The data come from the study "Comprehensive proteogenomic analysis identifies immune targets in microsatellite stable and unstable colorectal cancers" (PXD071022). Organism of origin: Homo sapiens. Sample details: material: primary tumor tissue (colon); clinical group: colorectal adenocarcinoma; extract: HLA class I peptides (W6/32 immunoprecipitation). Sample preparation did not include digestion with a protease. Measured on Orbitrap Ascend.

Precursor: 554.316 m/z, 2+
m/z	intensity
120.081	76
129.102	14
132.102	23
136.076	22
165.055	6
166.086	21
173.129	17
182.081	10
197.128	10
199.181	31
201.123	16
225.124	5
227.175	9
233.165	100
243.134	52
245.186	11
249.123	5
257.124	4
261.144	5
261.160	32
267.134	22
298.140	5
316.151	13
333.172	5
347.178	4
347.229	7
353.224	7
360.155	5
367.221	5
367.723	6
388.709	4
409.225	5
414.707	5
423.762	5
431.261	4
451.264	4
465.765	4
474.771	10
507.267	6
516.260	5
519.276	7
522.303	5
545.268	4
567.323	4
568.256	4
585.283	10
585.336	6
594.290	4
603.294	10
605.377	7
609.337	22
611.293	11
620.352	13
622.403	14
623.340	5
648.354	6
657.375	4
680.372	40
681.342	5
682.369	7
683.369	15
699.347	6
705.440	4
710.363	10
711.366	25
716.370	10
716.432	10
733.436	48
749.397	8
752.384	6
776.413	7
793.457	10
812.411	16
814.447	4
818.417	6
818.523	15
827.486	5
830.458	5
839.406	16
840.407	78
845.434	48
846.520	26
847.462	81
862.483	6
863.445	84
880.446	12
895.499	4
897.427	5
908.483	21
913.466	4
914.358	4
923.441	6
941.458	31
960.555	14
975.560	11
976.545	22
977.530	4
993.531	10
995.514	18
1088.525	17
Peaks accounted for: y1 = 132.102, y2 = 245.186, y6 = 716.432, y8 = 960.555, b2 = 261.160, b5 = 648.354, b6 = 776.413, b6++ = 388.709, b7 = 863.445, y2-H2O = 227.175, b7-H2O = 845.434, a2 = 233.165, int. MKQQ = 516.260, immonium F = 120.081
Assignment: FLMKQQSLL
Match confidence: secure, 99%
Chemical formula: C51H86N12O13S; Share of listed intensity explained: 28%; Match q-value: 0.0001; Protein match: Cytoplasmic dynein 1 light intermediate chain 2 (DYNC1LI2, O43237); Measured neutral mass: 1106.617 Da; Stretches of unproven order: K4-Q5